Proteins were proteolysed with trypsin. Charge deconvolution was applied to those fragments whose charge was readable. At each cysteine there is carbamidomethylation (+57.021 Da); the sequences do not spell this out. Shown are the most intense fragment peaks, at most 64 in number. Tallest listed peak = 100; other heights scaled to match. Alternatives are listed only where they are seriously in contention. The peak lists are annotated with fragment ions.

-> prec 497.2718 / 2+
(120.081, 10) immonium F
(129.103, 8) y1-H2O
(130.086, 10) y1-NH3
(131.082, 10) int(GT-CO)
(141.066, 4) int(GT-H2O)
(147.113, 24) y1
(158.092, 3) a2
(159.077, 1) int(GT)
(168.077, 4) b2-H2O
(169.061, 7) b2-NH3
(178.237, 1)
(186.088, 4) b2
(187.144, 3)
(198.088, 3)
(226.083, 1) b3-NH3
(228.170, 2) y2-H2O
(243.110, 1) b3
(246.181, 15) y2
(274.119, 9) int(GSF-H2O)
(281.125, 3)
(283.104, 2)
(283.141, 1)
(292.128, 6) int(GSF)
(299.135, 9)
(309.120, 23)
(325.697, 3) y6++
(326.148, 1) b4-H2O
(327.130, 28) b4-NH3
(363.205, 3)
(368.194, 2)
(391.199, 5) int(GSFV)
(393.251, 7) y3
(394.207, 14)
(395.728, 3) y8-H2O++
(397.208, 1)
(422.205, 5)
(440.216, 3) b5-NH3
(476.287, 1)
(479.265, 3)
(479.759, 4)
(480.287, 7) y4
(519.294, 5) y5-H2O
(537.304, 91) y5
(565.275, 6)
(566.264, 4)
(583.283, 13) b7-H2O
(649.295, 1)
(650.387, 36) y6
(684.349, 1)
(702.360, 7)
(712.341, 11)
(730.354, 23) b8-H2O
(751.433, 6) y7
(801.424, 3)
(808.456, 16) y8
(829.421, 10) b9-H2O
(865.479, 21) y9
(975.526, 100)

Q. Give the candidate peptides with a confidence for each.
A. QGGTLGSFVK (confidence 99%)

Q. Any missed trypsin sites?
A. The peptide contains none.

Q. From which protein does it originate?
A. Glutathione peroxidase (LOC113505219, A0A7E5WTY5, Trichoplusia ni), residues 155 to 164.

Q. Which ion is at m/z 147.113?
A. m/z 147.113, ion y1, the last residue (K), charge 1+.

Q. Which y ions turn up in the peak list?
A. y1, y2, y3, y4, y5, y6, y7, y8 and y9.